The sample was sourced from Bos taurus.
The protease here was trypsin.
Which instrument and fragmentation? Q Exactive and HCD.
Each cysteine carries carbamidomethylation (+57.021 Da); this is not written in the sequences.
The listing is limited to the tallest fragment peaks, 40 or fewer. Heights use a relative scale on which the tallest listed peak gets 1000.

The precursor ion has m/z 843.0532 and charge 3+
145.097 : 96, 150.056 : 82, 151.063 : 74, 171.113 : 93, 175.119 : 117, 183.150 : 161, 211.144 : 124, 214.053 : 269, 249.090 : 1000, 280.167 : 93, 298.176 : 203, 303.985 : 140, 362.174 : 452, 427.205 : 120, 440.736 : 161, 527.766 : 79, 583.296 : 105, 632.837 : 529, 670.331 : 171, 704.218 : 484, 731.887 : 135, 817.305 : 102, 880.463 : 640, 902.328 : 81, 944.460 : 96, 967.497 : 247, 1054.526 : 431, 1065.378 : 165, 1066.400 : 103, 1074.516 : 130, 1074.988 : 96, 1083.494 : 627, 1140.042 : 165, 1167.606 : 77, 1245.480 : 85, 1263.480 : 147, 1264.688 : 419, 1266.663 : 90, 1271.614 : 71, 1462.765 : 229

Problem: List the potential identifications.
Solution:
1) TM[+15.9949]LPEDCSDPTPLSSPLSGVHDR - 0.99

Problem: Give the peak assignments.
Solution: 175.119 = y_1; 427.205 = y_3; 583.296 = y_5; 670.331 = y_6; 880.463 = y_8; 440.736 = y_8 2+; 967.497 = y_9; 1054.526 = y_10; 527.766 = y_10 2+; 1167.606 = y_11; 632.837 = y_12 2+; 1462.765 = y_14; 731.887 = y_14 2+; 1083.494 = y_20 2+; 1140.042 = y_21 2+; 249.090 = b_2; 362.174 = b_3; 1065.378 = b_9; 1263.480 = b_11; 1074.988 = y_20-NH3 2+; 298.176 = b_3-CH4SO; 1245.480 = b_11-H2O; 183.150 = internal LP-CO; 211.144 = internal LP; 704.218 = internal PEDCSD

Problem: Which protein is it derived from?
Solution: Beta-galactosidase (GLB1, Q58D55), residues 419 to 441.

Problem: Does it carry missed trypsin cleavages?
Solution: No missed sites.

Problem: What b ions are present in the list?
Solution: b2, b3, b9 and b11.